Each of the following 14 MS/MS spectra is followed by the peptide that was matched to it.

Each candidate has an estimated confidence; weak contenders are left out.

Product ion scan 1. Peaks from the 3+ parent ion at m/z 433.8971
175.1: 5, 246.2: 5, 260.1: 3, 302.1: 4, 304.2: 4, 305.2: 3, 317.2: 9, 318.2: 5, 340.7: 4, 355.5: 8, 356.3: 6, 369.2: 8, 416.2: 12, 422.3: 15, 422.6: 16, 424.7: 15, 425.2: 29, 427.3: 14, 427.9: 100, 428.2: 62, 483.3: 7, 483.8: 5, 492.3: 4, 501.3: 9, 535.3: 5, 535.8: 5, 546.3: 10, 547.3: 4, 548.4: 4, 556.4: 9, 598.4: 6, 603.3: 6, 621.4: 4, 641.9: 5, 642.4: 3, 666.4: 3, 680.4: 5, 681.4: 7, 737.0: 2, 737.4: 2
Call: QLRAEVGNDAAR - very strong, 99%
Formula: C52H90N20O19
Monoisotopic mass: 1298.6691 Da
Bonds covered: 7 of 11
Fragment ions: 175.1 y_1, 246.2 y_2, 317.2 y_3, 546.3 y_5, 603.3 y_6, 302.1 y_6 2+, 416.2 y_8 2+, 598.4 b_5, 492.3 b_9 2+, 680.4 b_6-NH3, 737.4 b_7-NH3, 369.2 b_7-NH3 2+ or b_7-H2O 2+, 427.9 precursor-H2O 3+, 547.3 y_5 isotope

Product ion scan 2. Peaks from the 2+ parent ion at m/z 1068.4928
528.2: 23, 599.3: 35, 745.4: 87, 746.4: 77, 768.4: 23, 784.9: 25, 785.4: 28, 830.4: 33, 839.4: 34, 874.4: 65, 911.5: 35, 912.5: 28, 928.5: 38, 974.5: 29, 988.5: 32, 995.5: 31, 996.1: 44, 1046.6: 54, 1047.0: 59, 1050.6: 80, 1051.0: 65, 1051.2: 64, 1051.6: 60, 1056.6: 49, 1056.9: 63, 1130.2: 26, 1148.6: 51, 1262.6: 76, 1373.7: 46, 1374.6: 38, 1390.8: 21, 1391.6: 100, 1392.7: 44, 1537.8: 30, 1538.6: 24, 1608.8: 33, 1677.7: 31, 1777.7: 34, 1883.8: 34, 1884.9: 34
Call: HDFGAAFQNSSGGDTNAVNVK - very strong, 99%
Formula: C90H134N28O33
Monoisotopic mass: 2134.9668 Da
Bonds covered: 10 of 20
Fragment ions: 745.4 y_7, 974.5 y_10, 1148.6 y_12, 1262.6 y_13, 1390.8 y_14, 1537.8 y_15, 1608.8 y_16, 1883.8 y_19, 528.2 b_5, 599.3 b_6, 874.4 b_8, 988.5 b_9, 1391.6 b_14, 1677.7 b_17, 839.4 b_17 2+, 995.5 b_20 2+, 1373.7 b_14-H2O or y_14-NH3, 1392.7 b_14 isotope, 1538.6 y_15 isotope, 1884.9 y_19 isotope

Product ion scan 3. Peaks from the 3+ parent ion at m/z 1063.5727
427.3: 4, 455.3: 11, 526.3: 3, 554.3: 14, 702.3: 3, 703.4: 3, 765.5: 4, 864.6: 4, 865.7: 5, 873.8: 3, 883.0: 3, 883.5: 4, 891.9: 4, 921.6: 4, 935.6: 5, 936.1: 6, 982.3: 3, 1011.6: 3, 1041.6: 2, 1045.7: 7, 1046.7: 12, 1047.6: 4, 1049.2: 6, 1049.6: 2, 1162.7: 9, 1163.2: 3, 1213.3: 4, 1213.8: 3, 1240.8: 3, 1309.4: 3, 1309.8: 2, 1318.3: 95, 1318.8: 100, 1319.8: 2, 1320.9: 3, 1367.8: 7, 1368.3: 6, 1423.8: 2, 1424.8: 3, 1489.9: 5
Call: [Gln->pyro-Glu]-QPFVVPLTGGLNLSTPSWAYGVGVTLGALYK - strong, 90%
Formula: C152H230N34O41
Monoisotopic mass: 3187.6958 Da
Bonds covered: 9 of 30
Fragment ions: 765.5 y_7, 864.6 y_8, 921.6 y_9, 1240.8 y_12, 935.6 y_18 2+, 1049.2 y_20 2+, 1162.7 y_23 2+, 1318.3 y_26 2+, 1367.8 y_27 2+, 455.3 b_4, 554.3 b_5, 883.0 y_17-H2O 2+, 1309.4 y_26-H2O 2+, 1489.9 b_15-H2O, 427.3 a_4, 526.3 a_5

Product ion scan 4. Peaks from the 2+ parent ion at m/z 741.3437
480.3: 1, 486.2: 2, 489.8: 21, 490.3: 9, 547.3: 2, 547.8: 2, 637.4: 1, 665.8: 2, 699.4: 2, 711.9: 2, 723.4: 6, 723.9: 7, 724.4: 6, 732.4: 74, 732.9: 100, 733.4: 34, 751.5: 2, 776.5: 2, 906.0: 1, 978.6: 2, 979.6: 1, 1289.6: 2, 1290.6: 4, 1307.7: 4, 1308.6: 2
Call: QMEDARNYAVER - strong, 90%
Formula: C60H96N20O22S
Monoisotopic mass: 1480.6729 Da
Bonds covered: 4 of 11
Fragment ions: 637.4 y_5, 751.5 y_6, 978.6 y_8, 489.8 y_8 2+, 1307.7 b_11, 486.2 b_4-H2O, 1289.6 b_11-H2O, 1290.6 b_11-NH3, 732.4 precursor-H2O 2+, 979.6 y_8 isotope, 1308.6 b_11 isotope

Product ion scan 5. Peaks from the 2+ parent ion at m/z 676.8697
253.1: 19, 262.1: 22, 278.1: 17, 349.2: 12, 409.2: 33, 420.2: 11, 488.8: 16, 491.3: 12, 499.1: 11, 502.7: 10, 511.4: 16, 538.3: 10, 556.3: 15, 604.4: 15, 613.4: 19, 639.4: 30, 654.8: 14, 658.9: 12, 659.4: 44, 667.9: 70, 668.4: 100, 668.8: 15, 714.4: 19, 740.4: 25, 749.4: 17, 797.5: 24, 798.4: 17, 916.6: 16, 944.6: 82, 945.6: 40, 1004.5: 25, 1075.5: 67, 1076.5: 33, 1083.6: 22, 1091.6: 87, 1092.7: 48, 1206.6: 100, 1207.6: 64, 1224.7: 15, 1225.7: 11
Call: LRLQQTGFFDK - very strong, 99%
Formula: C62H97N17O17
Monoisotopic mass: 1351.7248 Da
Bonds covered: 8 of 10
Fragment ions: 262.1 y_2, 409.2 y_3, 556.3 y_4, 613.4 y_5, 714.4 y_6, 1083.6 y_9, 511.4 b_4, 639.4 b_5, 740.4 b_6, 797.5 b_7, 944.6 b_8, 1091.6 b_9, 1206.6 b_10, 253.1 b_2-NH3, 916.6 a_8, 668.4 precursor-H2O 2+, 945.6 b_8 isotope, 1092.7 b_9 isotope, 1207.6 b_10 isotope

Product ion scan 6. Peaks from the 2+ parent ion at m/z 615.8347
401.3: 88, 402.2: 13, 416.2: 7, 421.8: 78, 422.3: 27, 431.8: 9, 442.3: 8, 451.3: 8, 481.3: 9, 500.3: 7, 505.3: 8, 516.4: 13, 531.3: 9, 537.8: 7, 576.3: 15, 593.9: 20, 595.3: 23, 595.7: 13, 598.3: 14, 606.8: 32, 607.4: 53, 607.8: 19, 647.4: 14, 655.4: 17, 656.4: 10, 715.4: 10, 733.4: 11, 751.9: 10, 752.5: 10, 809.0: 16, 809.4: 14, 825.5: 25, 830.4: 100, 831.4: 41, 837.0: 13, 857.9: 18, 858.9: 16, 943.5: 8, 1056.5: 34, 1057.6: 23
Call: MGAEGIRDLLR - very strong, 99%
Formula: C51H91N17O16S
Monoisotopic mass: 1229.6550 Da
Bonds covered: 5 of 10
Fragment ions: 401.3 y_3, 516.4 y_4, 421.8 y_7 2+, 715.4 b_7, 830.4 b_8, 943.5 b_9, 1056.5 b_10, 655.4 y_5-NH3, 825.5 y_7-NH3, 606.8 precursor-H2O 2+, 402.2 y_3 isotope, 831.4 b_8 isotope, 1057.6 b_10 isotope

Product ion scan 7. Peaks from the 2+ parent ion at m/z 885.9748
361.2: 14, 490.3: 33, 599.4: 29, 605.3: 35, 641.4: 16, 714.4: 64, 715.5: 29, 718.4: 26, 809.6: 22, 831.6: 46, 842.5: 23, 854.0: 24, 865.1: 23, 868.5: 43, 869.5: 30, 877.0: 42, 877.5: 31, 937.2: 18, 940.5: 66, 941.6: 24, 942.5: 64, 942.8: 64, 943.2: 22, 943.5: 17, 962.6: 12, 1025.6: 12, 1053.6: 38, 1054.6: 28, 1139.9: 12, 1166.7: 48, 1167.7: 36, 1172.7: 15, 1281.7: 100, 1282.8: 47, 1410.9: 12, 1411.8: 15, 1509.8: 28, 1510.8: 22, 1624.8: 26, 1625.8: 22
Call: VQTRNPLMLLDEVDK - very strong, 99%
Formula: C76H131N21O25S
Monoisotopic mass: 1769.9346 Da
Bonds covered: 9 of 14
Fragment ions: 361.2 y_3, 490.3 y_4, 605.3 y_5, 718.4 y_6, 831.6 y_7, 962.6 y_8, 1172.7 y_10, 599.4 b_5, 809.6 b_7, 940.5 b_8, 1053.6 b_9, 1166.7 b_10, 1281.7 b_11, 641.4 b_11 2+, 1410.9 b_12, 1509.8 b_13, 1624.8 b_14, 1025.6 a_9, 877.0 precursor-H2O 2+, 941.6 b_8 isotope, 1054.6 b_9 isotope, 1167.7 b_10 isotope, 1282.8 b_11 isotope, 1510.8 b_13 isotope, 1625.8 b_14 isotope

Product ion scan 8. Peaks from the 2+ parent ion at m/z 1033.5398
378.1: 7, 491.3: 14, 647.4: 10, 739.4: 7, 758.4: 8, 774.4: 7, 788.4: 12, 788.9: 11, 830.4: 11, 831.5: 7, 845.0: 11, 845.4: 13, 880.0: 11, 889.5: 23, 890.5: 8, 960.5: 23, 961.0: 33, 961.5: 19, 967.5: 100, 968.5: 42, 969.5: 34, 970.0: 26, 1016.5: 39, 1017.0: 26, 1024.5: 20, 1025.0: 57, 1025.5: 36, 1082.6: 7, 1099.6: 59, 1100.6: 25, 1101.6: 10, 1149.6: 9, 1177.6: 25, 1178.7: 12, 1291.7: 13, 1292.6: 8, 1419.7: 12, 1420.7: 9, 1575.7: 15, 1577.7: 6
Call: FIQGNRNHPINQGVLC[Carbamidomethyl]AK - very strong, 99%
Formula: C89H144N30O25S
Monoisotopic mass: 2065.0640 Da
Bonds covered: 8 of 17
Fragment ions: 378.1 y_3, 491.3 y_4, 647.4 y_6, 889.5 y_8, 1099.6 y_10, 830.4 b_7, 967.5 b_8, 1177.6 b_10, 1291.7 b_11, 1419.7 b_12, 739.4 b_13 2+, 1575.7 b_14, 788.4 b_14 2+, 845.0 b_15 2+, 758.4 y_7-NH3, 1082.6 y_10-NH3, 1149.6 a_10, 960.5 b_17 2+ or y_17 2+, 1024.5 precursor-H2O 2+, 1025.5 precursor-NH3 2+, 831.5 b_7 isotope, 890.5 y_8 isotope, 968.5 b_8 isotope, 1100.6 y_10 isotope, 1178.7 b_10 isotope, 1292.6 b_11 isotope, 1420.7 b_12 isotope

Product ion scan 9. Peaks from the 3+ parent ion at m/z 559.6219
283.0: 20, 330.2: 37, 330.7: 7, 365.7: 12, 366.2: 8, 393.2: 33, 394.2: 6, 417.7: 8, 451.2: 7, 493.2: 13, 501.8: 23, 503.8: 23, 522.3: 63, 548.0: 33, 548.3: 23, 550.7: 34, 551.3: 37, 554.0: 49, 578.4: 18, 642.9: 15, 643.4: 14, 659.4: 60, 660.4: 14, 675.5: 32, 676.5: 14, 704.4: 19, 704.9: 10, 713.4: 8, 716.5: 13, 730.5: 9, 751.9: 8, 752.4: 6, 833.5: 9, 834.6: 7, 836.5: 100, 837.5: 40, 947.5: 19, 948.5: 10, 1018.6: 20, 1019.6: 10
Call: LRYLETGNAHEFAR - very strong, 99%
Formula: C74H113N23O22
Monoisotopic mass: 1675.8431 Da
Bonds covered: 10 of 13
Fragment ions: 393.2 y_3, 522.3 y_4, 659.4 y_5, 330.2 y_5 2+, 730.5 y_6, 365.7 y_6 2+, 451.2 y_8 2+, 704.4 y_12 2+, 675.5 b_5, 833.5 b_7, 947.5 b_8, 1018.6 b_9, 578.4 b_10 2+, 642.9 b_11 2+, 716.5 b_12 2+, 751.9 b_13 2+, 713.4 y_6-NH3, 501.8 y_9 2+ or b_13 3+, 554.0 precursor-H2O 3+, 394.2 y_3 isotope, 660.4 y_5 isotope, 676.5 b_5 isotope, 948.5 b_8 isotope, 1019.6 b_9 isotope

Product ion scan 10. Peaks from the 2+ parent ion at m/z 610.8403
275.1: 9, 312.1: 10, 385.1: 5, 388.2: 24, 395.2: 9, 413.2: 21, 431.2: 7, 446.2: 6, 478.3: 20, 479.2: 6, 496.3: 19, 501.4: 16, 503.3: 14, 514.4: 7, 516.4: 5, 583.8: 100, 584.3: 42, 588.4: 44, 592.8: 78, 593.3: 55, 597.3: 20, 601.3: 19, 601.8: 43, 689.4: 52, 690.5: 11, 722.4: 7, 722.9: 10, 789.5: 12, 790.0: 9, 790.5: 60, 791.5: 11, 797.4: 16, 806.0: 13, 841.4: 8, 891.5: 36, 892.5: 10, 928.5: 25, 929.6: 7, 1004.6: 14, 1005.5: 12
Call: ESLTTTSIIQK - very strong, 99%
Formula: C52H93N13O20
Monoisotopic mass: 1219.6660 Da
Bonds covered: 8 of 10
Fragment ions: 275.1 y_2, 388.2 y_3, 501.4 y_4, 588.4 y_5, 689.4 y_6, 790.5 y_7, 891.5 y_8, 446.2 y_8 2+, 1004.6 y_9, 503.3 y_9 2+, 431.2 b_4, 312.1 b_3-H2O, 413.2 b_4-H2O, 514.4 b_5-H2O, 928.5 b_9-H2O, 601.8 precursor-H2O 2+, 690.5 y_6 isotope, 791.5 y_7 isotope, 892.5 y_8 isotope, 929.6 b_9-H2O isotope

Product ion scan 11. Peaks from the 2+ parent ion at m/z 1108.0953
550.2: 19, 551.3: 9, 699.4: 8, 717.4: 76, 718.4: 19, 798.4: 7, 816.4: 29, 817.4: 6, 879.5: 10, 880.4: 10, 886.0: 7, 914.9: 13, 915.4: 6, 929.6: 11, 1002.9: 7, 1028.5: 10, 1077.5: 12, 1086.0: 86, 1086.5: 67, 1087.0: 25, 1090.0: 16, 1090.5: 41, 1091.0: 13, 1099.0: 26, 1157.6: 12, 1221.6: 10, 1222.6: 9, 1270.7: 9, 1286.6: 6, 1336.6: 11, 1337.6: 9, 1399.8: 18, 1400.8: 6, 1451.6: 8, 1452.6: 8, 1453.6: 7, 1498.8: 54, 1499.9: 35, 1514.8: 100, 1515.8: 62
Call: TLTEAGKPFIEVIVPAGEESK - strong, 90%
Formula: C100H163N23O33
Monoisotopic mass: 2214.1784 Da
Bonds covered: 8 of 20
Fragment ions: 717.4 y_7, 816.4 y_8, 929.6 y_9, 1028.5 y_10, 1157.6 y_11, 1270.7 y_12, 1514.8 y_14, 886.0 y_17 2+, 1286.6 b_12, 1399.8 b_13, 1498.8 b_14, 699.4 y_7-H2O, 1099.0 precursor-H2O 2+, 718.4 y_7 isotope, 817.4 y_8 isotope, 1499.9 b_14 isotope, 1515.8 y_14 isotope

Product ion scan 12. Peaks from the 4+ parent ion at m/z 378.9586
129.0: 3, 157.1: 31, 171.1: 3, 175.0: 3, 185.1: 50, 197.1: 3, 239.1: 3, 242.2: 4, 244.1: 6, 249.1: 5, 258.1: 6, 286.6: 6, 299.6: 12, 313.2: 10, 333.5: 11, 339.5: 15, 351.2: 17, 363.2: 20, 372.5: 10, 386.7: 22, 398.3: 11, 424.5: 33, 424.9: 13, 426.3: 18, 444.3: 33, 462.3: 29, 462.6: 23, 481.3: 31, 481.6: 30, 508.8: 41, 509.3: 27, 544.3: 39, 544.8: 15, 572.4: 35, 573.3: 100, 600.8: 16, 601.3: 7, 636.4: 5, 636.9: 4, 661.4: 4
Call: AGIALAEDPERSRK - very strong, 99%
Formula: C63H109N21O22
Monoisotopic mass: 1511.8056 Da
Bonds covered: 8 of 13
Fragment ions: 386.7 y_6 2+, 444.3 y_7 2+, 508.8 y_8 2+, 544.3 y_9 2+, 600.8 y_10 2+, 636.4 y_11 2+, 424.5 y_11 3+, 462.3 y_12 3+, 481.3 y_13 3+, 129.0 b_2, 242.2 b_3, 313.2 b_4, 426.3 b_5, 398.3 a_5

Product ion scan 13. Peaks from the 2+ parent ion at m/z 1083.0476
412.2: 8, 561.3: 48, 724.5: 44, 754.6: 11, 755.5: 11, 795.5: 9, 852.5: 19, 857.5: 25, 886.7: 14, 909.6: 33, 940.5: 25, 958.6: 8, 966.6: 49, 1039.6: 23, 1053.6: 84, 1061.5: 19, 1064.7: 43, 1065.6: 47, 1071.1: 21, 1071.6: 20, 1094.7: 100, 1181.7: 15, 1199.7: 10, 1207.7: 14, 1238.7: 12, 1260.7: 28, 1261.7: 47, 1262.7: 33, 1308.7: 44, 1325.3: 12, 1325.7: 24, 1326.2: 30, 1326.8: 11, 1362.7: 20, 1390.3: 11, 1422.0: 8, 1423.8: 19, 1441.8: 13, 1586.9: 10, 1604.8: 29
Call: ADTEVDLLTIGAGGGAYPAAFR - strong, 90%
Formula: C96H149N25O32
Monoisotopic mass: 2164.0800 Da
Bonds covered: 10 of 21
Fragment ions: 561.3 y_5, 724.5 y_6, 795.5 y_7, 852.5 y_8, 909.6 y_9, 966.6 y_10, 1094.7 y_12, 1207.7 y_13, 1308.7 y_14, 1422.0 y_15, 857.5 b_8, 958.6 b_9, 1071.6 b_10, 1199.7 b_12, 1441.8 b_16, 1604.8 b_17, 940.5 b_9-H2O, 1053.6 b_10-H2O, 1181.7 b_12-H2O, 1238.7 b_13-H2O, 1423.8 b_16-H2O, 1586.9 b_17-H2O

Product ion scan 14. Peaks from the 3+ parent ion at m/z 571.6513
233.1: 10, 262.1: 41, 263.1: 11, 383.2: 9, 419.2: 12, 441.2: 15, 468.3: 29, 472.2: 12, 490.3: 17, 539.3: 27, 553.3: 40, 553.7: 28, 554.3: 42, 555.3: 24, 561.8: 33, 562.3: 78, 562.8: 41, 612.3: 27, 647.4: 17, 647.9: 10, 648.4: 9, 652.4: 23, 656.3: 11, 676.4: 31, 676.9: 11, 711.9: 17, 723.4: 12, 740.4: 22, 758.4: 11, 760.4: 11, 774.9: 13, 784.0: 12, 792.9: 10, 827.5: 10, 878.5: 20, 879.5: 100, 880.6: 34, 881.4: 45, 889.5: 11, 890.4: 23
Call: RALRDGAIAVAEAGAGSK - strong, 90%
Formula: C71H125N25O24
Monoisotopic mass: 1711.9329 Da
Bonds covered: 5 of 17
Fragment ions: 419.2 y_5, 490.3 y_6, 647.9 b_13 2+, 676.4 b_14 2+, 711.9 b_15 2+, 784.0 b_17 2+, 472.2 y_6-H2O, 652.4 b_6-NH3, 723.4 b_7-NH3, 774.9 b_17-H2O 2+, 612.3 b_5 or b_12 2+, 740.4 b_7 or b_16 2+

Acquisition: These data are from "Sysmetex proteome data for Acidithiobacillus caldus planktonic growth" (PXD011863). Sample source (organism): Acidithiobacillus caldus. The sample was digested using trypsin. Source instrument: LTQ Orbitrap Elite. The fragment scans are low resolution (about ±0.5 m/z).